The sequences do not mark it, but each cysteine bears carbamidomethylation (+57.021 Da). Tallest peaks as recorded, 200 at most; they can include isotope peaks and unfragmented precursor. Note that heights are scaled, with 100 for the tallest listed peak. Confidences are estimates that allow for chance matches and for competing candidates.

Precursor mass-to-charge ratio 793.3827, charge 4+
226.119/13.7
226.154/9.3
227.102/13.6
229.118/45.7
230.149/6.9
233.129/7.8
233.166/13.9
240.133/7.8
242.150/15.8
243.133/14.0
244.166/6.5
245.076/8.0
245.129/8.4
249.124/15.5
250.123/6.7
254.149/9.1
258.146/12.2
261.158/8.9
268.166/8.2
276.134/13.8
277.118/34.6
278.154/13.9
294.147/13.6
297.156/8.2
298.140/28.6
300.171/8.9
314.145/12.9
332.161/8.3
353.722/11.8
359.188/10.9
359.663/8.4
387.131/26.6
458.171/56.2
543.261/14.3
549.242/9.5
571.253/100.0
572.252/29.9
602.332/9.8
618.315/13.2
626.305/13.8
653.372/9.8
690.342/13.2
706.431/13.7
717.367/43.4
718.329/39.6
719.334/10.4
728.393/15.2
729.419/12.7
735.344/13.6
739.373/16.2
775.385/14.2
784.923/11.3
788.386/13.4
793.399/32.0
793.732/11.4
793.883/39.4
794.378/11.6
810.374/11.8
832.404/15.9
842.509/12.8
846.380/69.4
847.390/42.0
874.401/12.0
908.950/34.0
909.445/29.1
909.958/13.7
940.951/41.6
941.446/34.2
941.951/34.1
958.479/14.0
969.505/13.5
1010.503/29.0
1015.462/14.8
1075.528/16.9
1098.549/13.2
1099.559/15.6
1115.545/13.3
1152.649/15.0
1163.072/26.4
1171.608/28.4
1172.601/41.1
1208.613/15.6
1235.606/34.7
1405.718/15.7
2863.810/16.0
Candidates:
* CPEALFQPSFLGM[Oxidation]EAAGIHELTYNSIMK (probable, 90%)
Modifications: oxidation on M13
Matched intensity: 45%
Bond coverage: 11 of 27
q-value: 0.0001
Taxon: Phaeocystis antarctica
Measured neutral mass: 3169.502 Da
Peak labels:
mz,ion
242.150,int AGI
278.154,y2
298.140,int PEA
332.161,int PSF
387.131,b3
458.171,b4
543.261,a5
571.253,b5
572.252,b5 iso1
618.315,y10(2+)
718.329,b6
719.334,b6 iso1
846.380,b7
847.390,b7 iso1
908.950,y17-CH4SO(2+)
909.445,y17-CH4SO(2+) iso1
940.951,y17(2+)
941.446,y17(2+) iso1
941.951,y17(2+) iso2
969.505,y8
1098.549,y9
1099.559,y9 iso1
1163.072,y21(2+)
1235.606,y10
1405.718,y12

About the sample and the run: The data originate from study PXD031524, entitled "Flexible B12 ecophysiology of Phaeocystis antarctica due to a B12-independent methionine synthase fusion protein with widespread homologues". Species of origin: Phaeocystis antarctica. The proteins underwent trypsin digestion. What were the spectra measured on? Q Exactive.